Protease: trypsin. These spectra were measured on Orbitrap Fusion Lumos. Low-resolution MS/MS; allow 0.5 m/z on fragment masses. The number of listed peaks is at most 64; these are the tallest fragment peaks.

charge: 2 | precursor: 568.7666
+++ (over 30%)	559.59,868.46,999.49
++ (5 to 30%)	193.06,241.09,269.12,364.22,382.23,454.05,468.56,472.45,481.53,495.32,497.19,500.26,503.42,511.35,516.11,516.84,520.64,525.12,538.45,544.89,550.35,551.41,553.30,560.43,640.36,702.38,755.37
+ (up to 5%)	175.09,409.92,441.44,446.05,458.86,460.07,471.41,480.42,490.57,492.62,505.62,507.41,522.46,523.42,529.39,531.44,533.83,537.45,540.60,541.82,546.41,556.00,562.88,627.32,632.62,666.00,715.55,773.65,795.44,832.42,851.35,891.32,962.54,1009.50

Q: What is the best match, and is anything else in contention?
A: HMLDEGHAAR (prob. 99%)

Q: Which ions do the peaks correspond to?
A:
175.09 → y1
241.09 → a2
269.12 → b2
364.22 → b3-H2O
382.23 → b3
497.19 → b4
500.26 → y9 2+
511.35 → y5
559.59 → parent-H2O 2+
640.36 → y6
755.37 → y7
868.46 → y8
891.32 → b8
962.54 → b9
999.49 → y9

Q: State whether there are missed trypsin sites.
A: None.